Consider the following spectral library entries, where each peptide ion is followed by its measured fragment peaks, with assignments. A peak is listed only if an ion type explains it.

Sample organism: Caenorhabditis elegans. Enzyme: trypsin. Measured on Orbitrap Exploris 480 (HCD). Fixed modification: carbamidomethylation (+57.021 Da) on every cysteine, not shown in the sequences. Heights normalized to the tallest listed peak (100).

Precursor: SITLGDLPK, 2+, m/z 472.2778
129.10[7] (y1-H2O)
130.09[3] (y1-NH3)
147.11[6] (y1)
173.13[100] (a2)
183.11[2] (b2-H2O)
183.15[6] (internal-LP-CO)
187.14[11] (internal-IT-CO)
197.13[4] (internal-IT-H2O)
201.12[22] (b2)
211.14[3] (internal-LP)
215.14[5] (internal-IT)
226.15[5] (y2-H2O)
229.12[2] (internal-DL)
244.16[30] (y2)
284.16[6] (b3-H2O)
286.14[2] (internal-LGD)
302.17[5] (b3)
357.25[6] (y3)
387.19[6] (internal-TLGD)
463.27[3] (precursor-H2O²⁺)
511.29[2] (y5-H2O)
529.30[18] (y5)
642.38[10] (y6)
725.41[2] (y7-H2O)
743.43[53] (y7)
Confidence: 0.99